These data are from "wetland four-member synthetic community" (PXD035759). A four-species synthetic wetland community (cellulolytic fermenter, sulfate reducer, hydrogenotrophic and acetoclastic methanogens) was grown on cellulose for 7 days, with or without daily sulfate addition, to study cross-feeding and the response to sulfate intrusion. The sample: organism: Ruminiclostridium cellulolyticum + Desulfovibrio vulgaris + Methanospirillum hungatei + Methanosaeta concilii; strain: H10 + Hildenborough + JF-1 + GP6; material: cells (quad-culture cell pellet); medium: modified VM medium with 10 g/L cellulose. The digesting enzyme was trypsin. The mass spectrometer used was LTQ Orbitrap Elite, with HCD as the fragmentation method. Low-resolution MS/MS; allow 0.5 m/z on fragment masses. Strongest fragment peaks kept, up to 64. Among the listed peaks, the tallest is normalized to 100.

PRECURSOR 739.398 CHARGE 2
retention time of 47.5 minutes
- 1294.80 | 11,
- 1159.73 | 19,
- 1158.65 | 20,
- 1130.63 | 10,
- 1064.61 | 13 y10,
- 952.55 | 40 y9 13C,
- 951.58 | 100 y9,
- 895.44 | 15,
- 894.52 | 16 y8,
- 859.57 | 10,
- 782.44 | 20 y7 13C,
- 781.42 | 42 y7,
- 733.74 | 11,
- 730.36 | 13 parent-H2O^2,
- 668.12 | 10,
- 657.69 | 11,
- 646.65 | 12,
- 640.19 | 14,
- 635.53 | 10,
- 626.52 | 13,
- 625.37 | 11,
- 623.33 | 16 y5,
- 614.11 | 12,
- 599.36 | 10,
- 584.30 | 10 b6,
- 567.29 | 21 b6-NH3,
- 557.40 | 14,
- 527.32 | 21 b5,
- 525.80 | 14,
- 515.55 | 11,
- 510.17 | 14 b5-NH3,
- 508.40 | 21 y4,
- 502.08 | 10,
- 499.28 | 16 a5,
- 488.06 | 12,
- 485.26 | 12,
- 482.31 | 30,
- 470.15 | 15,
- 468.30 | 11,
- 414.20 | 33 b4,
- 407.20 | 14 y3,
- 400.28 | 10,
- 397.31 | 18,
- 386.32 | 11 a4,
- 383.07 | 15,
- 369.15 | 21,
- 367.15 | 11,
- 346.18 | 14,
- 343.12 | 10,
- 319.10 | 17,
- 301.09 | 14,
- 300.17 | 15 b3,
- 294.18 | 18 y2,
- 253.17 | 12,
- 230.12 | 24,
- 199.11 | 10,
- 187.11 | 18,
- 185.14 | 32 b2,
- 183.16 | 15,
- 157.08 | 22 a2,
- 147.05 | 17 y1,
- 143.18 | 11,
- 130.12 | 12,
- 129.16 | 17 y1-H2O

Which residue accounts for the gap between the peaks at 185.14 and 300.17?
The gap is 115.03, which matches aspartate (D), residue mass 115.03.

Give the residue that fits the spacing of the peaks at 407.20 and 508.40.
Peak-to-peak difference 101.20; matches threonine (T), residue mass 101.05.

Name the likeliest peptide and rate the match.
LADNIGISADTLFK
Probability: 0.99
Alternatives: none found

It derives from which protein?
Transcriptional regulator, XRE family (Ccel_3317, B8I150, Ruminiclostridium cellulolyticum), residues 89 to 102.

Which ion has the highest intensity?
It is y9 at m/z 951.58: the last 9 residues (GISADTLFK), charge 1+.